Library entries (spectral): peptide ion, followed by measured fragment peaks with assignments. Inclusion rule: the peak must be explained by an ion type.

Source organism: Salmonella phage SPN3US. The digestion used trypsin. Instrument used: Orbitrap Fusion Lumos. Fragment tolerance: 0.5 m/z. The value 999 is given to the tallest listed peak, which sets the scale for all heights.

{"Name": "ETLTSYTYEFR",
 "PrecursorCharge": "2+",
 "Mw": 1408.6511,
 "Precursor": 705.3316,
 "productMz": [120.2,136.1,175.1,203.2,213.2,231.2,316.3,322.2,326.3,417.4,427.3,451.2,614.3,715.4,878.4,948.4,965.5,1066.5,1179.5],
 "intensity": [210,375,464,375,999,502,107,716,421,114,312,229,350,724,554,179,675,477,129],
 "ion": ["immonium F","immonium Y","y1","a2","b2-H2O","b2","a3","y2","b3-H2O","a4","b4-H2O","y3","y4","y5","y6","y7-NH3","y7","y8","y9"]}
P(correct): 99%

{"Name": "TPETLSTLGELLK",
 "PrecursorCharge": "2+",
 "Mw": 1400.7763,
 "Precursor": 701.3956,
 "productMz": [129.1,147.1,171.2,181.1,199.1,242.2,243.2,260.2,300.2,310.2,328.2,356.3,373.3,401.2,411.2,429.2,502.3,514.3,524.3,542.3,559.3,601.3,611.3,629.4,650.9,672.4,692.4,712.3,773.5,842.5,860.6,861.5,973.6,974.6,1029.5,1074.6,1075.6,1185.6,1203.6],
 "intensity": [203,303,482,67,639,74,211,214,169,318,537,125,216,98,256,291,91,169,205,158,357,92,76,74,636,235,212,70,321,106,999,98,546,78,94,676,107,76,342],
 "ion": ["y1-H2O","y1","a2","b2-H2O","b2","y2-H2O","y2-NH3","y2","a3","b3-H2O","b3","y3-NH3","y3","a4","b4-H2O","b4","y4","a5","b5-H2O","b5 or y5-NH3","y5","a6","b6-H2O","b6","y12 2+","y6","precursor-H2O 2+","b7-H2O","y7","y8-H2O","y8","y8 isotope","y9","y9 isotope","b10","y10","y10 isotope","y11-H2O","y11"]}
P(correct): 99%

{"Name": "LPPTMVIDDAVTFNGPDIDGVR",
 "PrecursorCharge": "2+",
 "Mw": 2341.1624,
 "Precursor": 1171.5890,
 "productMz": [175.2,183.2,211.2,331.3,391.2,409.3,446.3,522.3,540.3,542.3,559.4,611.5,621.4,639.4,640.4,674.5,752.5,754.4,942.5,943.4,1089.6,1115.2,1190.7],
 "intensity": [467,627,443,999,198,223,195,125,303,240,430,263,129,807,125,210,283,302,403,165,124,561,259],
 "ion": ["y1","a2","b2","y3","b4-H2O","b4","y4","b5-H2O","b5","y5-NH3","y5","a6","b6-H2O","b6","b6 isotope","y6","b7","y7-NH3","y9","y9 isotope","y10","y21 2+","y11"]}
P(correct): 99%

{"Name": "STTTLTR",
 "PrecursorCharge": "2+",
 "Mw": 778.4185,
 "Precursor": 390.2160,
 "productMz": [157.2,161.0,171.0,175.2,189.1,259.1,272.1,276.2,372.3,472.3,490.3,491.3,573.4,591.4,592.3,692.4],
 "intensity": [74,370,177,354,231,157,90,215,238,40,641,59,66,999,87,58],
 "ion": ["y1-H2O","a2","b2-H2O","y1","b2","y2-NH3","b3-H2O","y2","y3-NH3","y4-H2O","y4","y4 isotope","y5-H2O","y5","y5 isotope","y6"]}
P(correct): 99%